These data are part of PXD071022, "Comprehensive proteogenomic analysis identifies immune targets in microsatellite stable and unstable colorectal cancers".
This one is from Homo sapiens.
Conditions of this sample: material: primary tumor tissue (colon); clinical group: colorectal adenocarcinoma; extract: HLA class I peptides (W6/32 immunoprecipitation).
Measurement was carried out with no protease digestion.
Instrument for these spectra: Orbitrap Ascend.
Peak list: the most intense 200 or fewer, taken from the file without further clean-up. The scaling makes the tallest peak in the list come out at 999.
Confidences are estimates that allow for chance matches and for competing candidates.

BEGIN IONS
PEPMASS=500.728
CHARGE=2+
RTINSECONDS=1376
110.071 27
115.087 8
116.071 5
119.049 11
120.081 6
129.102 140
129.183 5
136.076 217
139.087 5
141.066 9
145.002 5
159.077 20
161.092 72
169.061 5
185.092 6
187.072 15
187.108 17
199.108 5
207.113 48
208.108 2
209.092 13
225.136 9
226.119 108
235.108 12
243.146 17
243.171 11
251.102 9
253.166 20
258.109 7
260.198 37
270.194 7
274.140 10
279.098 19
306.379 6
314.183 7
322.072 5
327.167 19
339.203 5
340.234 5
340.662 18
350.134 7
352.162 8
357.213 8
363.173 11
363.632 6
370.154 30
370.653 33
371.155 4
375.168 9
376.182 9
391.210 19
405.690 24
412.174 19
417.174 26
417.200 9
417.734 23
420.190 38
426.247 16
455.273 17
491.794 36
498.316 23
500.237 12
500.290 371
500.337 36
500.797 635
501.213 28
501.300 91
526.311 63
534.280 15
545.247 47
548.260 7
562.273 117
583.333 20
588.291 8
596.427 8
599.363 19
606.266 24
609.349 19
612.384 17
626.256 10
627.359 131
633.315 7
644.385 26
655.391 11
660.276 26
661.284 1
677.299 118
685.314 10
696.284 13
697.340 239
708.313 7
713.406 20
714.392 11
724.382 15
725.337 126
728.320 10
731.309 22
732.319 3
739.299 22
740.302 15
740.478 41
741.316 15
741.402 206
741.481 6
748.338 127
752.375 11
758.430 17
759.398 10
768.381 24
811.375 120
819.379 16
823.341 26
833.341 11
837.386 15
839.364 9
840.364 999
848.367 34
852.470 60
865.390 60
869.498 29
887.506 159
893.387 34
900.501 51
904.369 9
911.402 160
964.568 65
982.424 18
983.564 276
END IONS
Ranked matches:
#1 YARGNYDAA (confidence 99%)
Chemical formula: C43H61N13O15
Share of listed intensity explained: 38%
Cleavages seen: 7 of 8
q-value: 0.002
Protein: Serum amyloid A-4 protein (SAA4, P35542)
Protein positions: 55-63
Protein's organism: Homo sapiens
Fragment assignments: y2 (161.092), y8 (837.386), b2 (235.108), b3 (391.210), b5 (562.273), b6 (725.337), b6²⁺ (363.173), b7 (840.364), b8 (911.402), y3-H2O (258.109), y7-H2O (748.338), y7-NH3²⁺ (375.168), y8-H2O (819.379), b5-NH3 (545.247), b6-NH3 (708.313), b7-NH3 (823.341), b7-NH3²⁺ (412.174), b8-H2O (893.387), a2 (207.113), a5 (534.280), a6 (697.340), DA-CO internal (159.077), DA internal (187.072), YD-CO internal (251.102), YD internal (279.098), YDA internal (350.134), imm. Y (136.076)